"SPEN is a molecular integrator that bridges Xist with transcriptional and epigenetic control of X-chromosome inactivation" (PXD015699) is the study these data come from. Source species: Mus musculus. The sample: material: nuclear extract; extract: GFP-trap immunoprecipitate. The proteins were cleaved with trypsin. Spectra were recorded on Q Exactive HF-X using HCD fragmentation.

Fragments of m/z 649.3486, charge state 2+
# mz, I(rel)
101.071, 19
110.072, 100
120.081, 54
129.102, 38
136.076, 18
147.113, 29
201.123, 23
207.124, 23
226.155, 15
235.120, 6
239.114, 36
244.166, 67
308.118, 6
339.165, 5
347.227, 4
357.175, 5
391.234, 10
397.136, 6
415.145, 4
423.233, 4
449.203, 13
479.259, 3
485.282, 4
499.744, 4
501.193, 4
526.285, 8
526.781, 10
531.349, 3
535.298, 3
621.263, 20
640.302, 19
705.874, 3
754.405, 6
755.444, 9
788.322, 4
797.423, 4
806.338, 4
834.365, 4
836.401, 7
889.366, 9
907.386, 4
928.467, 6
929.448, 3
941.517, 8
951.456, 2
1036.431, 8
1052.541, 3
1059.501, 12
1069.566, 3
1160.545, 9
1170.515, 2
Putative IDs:
1. EVQWSHLASLK 99%
Modifications: none
Molecular formula: C59H92N16O17
Mass error: +0.0 ppm
Explained intensity: 40%
Cleavages seen: 6 of 10
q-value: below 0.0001
Observed mass: 1296.683 Da
Identified fragments:
  101.071 immonium Q
  110.072 immonium H
  129.102 y1-H2O
  147.113 y1
  201.123 a2
  339.165 b3-H2O
  347.227 y3
  357.175 b3
  526.285 y9-H2O++
  526.781 y9-NH3++
  531.349 y5
  535.298 y9++
  755.444 y7
  941.517 y8
  951.456 b8
  1052.541 y9-NH3
  1069.566 y9
Probable second peptide in the scan: HTMMFSATFPK [z=2] - b2 239.114, y2 244.166, y3 391.234, b4 501.193, y9 1059.501, y10 1160.545